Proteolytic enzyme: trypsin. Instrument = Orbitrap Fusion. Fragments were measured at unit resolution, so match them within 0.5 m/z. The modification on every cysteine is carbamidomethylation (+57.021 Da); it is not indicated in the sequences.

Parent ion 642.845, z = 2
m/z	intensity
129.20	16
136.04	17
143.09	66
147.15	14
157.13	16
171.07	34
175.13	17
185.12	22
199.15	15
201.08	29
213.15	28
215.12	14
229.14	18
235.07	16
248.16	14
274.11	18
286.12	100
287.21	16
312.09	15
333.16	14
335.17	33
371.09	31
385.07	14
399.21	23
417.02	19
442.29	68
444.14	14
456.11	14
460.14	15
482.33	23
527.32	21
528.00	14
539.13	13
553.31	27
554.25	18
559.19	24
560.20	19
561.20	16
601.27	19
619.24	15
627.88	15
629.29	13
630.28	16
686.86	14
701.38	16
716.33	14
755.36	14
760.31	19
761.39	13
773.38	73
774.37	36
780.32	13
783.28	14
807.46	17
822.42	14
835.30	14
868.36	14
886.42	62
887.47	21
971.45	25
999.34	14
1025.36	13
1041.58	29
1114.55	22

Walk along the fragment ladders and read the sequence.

For the precursor at m/z 642.845 in charge state 2+, the neutral mass is 1283.675 Da.

y ladder from the C-terminus, baseline water + proton = 19.018:
y1 147.15: +128.13 = K/Q
y2 248.16: +101.01 = T
y3 335.17: +87.01 = S
y4 482.33: +147.16 = F
y5 629.29: +146.96 = F
y6 716.33: +87.04 = S
y7 773.38: +57.05 = G
y8 886.42: +113.04 = L/I
y10 1114.55: +228.13 = a gap consistent with D + L/I, or E + V, or M + P, or N + N
From the end of the y ladder to the whole peptide (MH+): 170.13 = a gap consistent with A + V, or G + L/I

With a proton (1.007) as the starting point, the b ladder from the N-terminus reads:
b2 171.07: +170.06 = a gap consistent with A + V, or G + L/I
b3 286.12: +115.05 = D
b4 399.21: +113.09 = L/I

What the steps support is [170.06 Da]DLLGSFFST(K/Q); they leave the rest open. Mass does not tell L from I, so L stands for either.

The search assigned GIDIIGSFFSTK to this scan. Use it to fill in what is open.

170.06 Da is GI, whose residues add up to 170.106.
Total: 1283.676 Da calculated, 1283.675 Da from the precursor.

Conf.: firm, 99%
Fragment annotation: 143.09 -> a2, 147.15 -> y1, 171.07 -> b2, 248.16 -> y2, 286.12 -> b3, 335.17 -> y3, 399.21 -> b4, 482.33 -> y4, 629.29 -> y5, 716.33 -> y6, 755.36 -> y7-H2O, 773.38 -> y7, 774.37 -> y7+i, 886.42 -> y8, 887.47 -> y8+i, 1114.55 -> y10